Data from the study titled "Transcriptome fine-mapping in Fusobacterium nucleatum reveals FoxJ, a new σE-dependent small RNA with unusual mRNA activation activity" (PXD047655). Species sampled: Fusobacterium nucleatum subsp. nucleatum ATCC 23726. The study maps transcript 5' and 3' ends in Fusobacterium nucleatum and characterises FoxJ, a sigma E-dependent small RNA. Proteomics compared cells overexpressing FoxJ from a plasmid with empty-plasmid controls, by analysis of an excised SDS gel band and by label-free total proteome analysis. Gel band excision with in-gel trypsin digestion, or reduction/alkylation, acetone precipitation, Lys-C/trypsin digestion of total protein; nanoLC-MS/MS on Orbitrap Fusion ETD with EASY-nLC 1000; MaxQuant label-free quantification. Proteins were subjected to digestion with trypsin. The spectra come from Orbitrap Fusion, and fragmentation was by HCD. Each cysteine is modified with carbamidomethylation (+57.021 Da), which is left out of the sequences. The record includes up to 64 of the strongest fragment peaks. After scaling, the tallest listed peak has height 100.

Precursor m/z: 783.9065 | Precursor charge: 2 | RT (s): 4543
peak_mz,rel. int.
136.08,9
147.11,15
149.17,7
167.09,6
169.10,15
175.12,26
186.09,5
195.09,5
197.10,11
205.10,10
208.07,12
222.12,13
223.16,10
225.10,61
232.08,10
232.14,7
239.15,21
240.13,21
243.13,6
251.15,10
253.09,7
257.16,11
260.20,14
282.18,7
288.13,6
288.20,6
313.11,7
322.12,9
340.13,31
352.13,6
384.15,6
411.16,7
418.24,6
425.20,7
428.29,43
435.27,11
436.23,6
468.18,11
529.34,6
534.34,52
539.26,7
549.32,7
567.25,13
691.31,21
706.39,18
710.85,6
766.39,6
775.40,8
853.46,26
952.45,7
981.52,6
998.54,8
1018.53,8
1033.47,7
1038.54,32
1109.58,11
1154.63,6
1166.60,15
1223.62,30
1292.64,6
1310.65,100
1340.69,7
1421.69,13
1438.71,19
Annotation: y(1) +R at 175.12; y(2) +I at 288.20; y(3) +F at 435.27; y(4) +V at 534.34; y(6) +GD at 706.39; y(7) +F at 853.46; y(8) +Q at 981.52; y(9) +G at 1038.54; y(10) +A at 1109.58; y(11) +G at 1166.60; y(12) +G at 1223.62; y(13) +S at 1310.65; y(14) +Q at 1438.71; b(2) +KQ at 257.16; b(11) at 1033.47; y(3)-NH3 at 418.24; y(13)-H2O at 1292.64; y(14)-NH3 at 1421.69; y(14)-H2O 2+ at 710.85; b(2)-H2O at 239.15; b(2)-NH3 at 240.13; precursor-NH3 2+ at 775.40; int. GQ at 186.09; int. FG at 205.10
Leading candidate: KQSGGAGQFGDVFIR
Chance of being right: 99%
Modifications: none
Elemental formula: C69H107N21O21
Monoisotopic mass: 1565.7950 Da
Explained intensity: 50%
Bond coverage: 13 of 14
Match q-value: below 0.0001
Protein: Elongation factor G (fusA, D5REM4)
Taxon: Fusobacterium nucleatum